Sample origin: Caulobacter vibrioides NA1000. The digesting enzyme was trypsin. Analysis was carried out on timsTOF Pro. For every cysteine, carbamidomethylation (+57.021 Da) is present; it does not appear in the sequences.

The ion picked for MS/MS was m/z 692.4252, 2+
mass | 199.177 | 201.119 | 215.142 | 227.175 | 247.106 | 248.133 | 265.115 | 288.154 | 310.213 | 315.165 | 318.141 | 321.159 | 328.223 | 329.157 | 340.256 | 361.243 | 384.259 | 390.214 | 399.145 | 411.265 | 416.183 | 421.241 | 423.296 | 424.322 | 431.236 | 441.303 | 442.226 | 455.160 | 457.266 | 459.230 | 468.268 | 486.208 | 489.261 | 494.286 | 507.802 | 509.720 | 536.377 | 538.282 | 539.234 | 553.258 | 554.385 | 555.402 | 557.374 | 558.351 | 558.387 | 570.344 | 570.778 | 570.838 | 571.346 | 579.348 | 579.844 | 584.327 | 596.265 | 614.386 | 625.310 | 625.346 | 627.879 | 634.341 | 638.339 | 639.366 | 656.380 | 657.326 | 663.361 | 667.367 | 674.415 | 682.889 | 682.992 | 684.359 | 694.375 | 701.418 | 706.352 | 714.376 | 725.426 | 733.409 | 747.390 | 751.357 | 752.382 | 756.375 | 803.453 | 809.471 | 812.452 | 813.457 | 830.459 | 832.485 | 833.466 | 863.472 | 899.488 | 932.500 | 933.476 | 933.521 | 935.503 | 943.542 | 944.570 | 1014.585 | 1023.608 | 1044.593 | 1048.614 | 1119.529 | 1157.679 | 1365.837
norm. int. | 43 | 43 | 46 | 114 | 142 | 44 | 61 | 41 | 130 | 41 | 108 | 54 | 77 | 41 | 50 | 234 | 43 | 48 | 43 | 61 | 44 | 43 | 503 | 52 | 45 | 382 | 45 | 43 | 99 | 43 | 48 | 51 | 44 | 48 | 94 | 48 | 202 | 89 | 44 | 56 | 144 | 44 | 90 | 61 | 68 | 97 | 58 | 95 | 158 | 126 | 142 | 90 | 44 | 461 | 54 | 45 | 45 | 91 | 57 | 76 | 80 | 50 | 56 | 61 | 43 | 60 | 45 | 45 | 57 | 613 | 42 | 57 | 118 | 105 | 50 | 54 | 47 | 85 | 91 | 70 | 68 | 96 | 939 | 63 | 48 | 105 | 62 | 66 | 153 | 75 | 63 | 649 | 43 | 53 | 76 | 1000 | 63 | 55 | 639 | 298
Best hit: LILTLESGPVTIK (near certain)
Chemical formula: C64H114N14O19
Theoretical neutral mass: 1382.8385 Da
Measured neutral mass: 1382.836 Da
Cleavage: one end was not made by the enzyme
Order not fixed by the main ion series: G8-V10, T11-K13
Fragment matches: a(2) at 199.177 | b(2) at 227.175 | internal ILT-H2O at 310.213 | internal ILT at 328.223 | b(3) at 340.256 | y(3) at 361.243 | b(4)-H2O at 423.296 | b(4) at 441.303 | internal LTLE at 457.266 | b(5)-H2O at 536.377 | b(5) at 554.385 | y(11)-H2O²⁺ at 570.344 | y(11)²⁺ at 579.348 | y(11)²⁺ isotope at 579.844 | y(6) at 614.386 | y(7) at 701.418 | b(8)-H2O at 809.471 | y(8)-H2O at 812.452 | y(8) at 830.459 | y(9) at 943.542 | b(10) at 1023.608 | y(10) at 1044.593 | y(11) at 1157.679